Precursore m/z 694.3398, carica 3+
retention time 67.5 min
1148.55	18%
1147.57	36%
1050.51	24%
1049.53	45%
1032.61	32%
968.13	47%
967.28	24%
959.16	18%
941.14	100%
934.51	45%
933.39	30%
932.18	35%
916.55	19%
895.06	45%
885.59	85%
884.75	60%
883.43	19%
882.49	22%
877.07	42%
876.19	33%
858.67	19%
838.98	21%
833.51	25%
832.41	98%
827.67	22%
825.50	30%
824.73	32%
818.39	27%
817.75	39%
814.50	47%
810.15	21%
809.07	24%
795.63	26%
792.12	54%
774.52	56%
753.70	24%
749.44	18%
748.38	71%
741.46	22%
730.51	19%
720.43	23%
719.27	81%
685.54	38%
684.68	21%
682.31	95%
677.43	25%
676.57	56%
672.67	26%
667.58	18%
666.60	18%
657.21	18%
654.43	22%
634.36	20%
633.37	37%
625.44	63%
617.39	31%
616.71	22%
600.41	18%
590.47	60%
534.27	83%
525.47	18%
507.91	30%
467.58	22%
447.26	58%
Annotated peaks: y4 = 447.26, y5 = 534.27, y6 = 633.37, y7 = 748.38, y8 = 934.51, y9 = 1049.53, y9++ = 525.47, y11++ = 625.44, y12++ = 682.31, y16++ = 941.14, b6 = 719.27, b7 = 832.41, b9 = 1032.61, b10 = 1147.57, b11++ = 667.58, b13++ = 774.52, b14++ = 817.75, b17++ = 968.13, b9-H2O++ = 507.91, b14-H2O++ = 809.07, b16-H2O++ = 895.06, b17-H2O++ = 959.16, y6 13C = 634.36, b6 13C = 720.43, y7 13C = 749.44, b7 13C = 833.51, y9 13C = 1050.51
Proposed sequence: TVEPEYLTVDWDVSTAQK
Assignment confidence: very high
Mass error: -1.2 ppm; Explained intensity: 53%; Protein: Glutamine--fructose-6-phosphate aminotransferase [isomerizing] (SAMN02745229_01446, A0A1M5YFY5); Precursor neutral mass: 2079.998 Da; Stretches of unproven order: T1-V2, E3-Y6, T8-V9, T15-Q17

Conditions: Recorded for this sample: medium: YCFA medium. The proteins had been digested by trypsin. Fragmentation by CID. Fragment m/z values are accurate only to about 0.5.